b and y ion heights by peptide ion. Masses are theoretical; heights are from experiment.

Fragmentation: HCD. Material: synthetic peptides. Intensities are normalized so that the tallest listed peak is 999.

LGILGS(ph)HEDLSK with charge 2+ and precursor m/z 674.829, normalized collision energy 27
-----
147.113,440 "y1"
171.113,210 "b2"
234.145,460 "y2"
284.197,999 "b3"
347.229,390 "y3"
397.281,160 "b4"
462.256,240 "y4"
533.234,799 "y9^2+"
589.776,300 "y10^2+"
591.298,80 "y5"
618.287,789 "y11^2+"
728.357,230 "y6"
895.356,140 "y7"
952.377,529 "y8"
1002.429,260 "b9"
1065.461,420 "y9"
1115.513,250 "b10"
1202.545,130 "b11"
-----

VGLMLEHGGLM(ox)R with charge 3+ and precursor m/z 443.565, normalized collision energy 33
-----
157.097,447 "b2"
175.119,500 "y1"
270.181,131 "b3"
343.674,920 "y6^2+"
408.195,302 "y7^2+"
464.737,579 "y8^2+"
492.260,158 "y4"
530.257,776 "y9^2+"
549.281,999 "y5"
586.799,158 "y10^2+"
615.310,815 "y11^2+"
686.340,789 "y6"
815.383,605 "y7"
928.467,342 "y8"
1059.507,105 "y9"
-----

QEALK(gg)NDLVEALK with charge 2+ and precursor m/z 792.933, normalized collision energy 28
-----
147.113,420 "y1"
258.108,220 "b2"
260.197,250 "y2"
329.146,300 "b3"
331.234,280 "y3"
460.277,360 "y4"
572.322,400 "y9^2+"
628.864,380 "y10^2+"
664.383,350 "y11^2+"
672.429,200 "y6"
684.367,250 "b5"
787.456,310 "y7"
901.499,999 "y8"
1143.637,589 "y9"
1256.721,380 "y10"
1327.758,390 "y11"
-----

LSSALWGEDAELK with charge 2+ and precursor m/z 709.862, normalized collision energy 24
-----
147.113,50 "y1"
201.123,130 "b2"
260.197,80 "y2"
288.155,40 "b3"
359.193,320 "b4"
389.239,30 "y3"
460.277,50 "y4"
472.277,210 "b5"
474.227,30 "y8^2+"
530.769,60 "y9^2+"
575.304,60 "y5"
609.804,40 "y11^2+"
653.320,20 "y12^2+"
658.356,130 "b6"
704.346,70 "y6"
715.377,20 "b7"
761.368,889 "y7"
947.447,999 "y8"
1060.531,270 "y9"
1131.568,80 "y10"
1159.527,20 "b11"
1218.600,130 "y11"
1305.632,50 "y12"
-----

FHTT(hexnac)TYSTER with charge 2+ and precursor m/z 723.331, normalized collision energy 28
-----
175.119,30 "y1"
285.135,999 "b2"
386.182,140 "b3"
649.797,120 "y9^2+"
1060.479,210 "y7"
1161.527,569 "y8"
-----

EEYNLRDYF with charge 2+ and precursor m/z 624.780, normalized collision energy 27
-----
166.086,639 "y1"
259.092,390 "b2"
329.150,110 "y2"
422.156,30 "b3"
495.738,110 "y7^2+"
536.199,10 "b4"
542.241,10 "b8^2+"
600.278,549 "y4"
649.283,20 "b5"
713.362,509 "y5"
805.384,60 "b6"
827.405,739 "y6"
920.411,170 "b7"
990.468,999 "y7"
1083.474,190 "b8"
1119.510,50 "y8"
-----

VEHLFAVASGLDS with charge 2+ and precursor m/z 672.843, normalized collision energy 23
-----
106.050,62 "y1"
221.077,874 "y2"
229.118,125 "b2"
334.161,125 "y3"
366.177,62 "b3"
391.182,187 "y4"
434.240,62 "b8^2+"
477.756,62 "b9^2+"
478.214,375 "y5"
479.261,187 "b4"
506.267,250 "b10^2+"
549.251,500 "y6"
562.809,312 "b11^2+"
620.322,874 "b12^2+"
626.330,187 "b5"
648.320,125 "y7"
697.367,375 "b6"
796.435,999 "b7"
867.472,812 "b8"
954.504,312 "b9"
1011.526,375 "b10"
1124.610,375 "b11"
-----

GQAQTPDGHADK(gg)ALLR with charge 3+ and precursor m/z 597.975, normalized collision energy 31
-----
175.119,50 "y1"
186.087,410 "b2"
257.124,140 "b3"
288.203,30 "y2"
385.183,10 "b4"
401.287,20 "y3"
472.324,30 "y4"
486.231,20 "b5"
519.296,60 "y8^2+"
547.807,180 "y9^2+"
605.320,80 "y10^2+"
653.847,999 "y11^2+"
704.371,619 "y12^2+"
714.462,70 "y5"
768.400,90 "y13^2+"
803.918,599 "y14^2+"
829.489,70 "y6"
900.526,110 "y7"
1037.585,30 "y8"
1094.607,40 "y9"
1209.633,10 "y10"
1306.686,70 "y11"
-----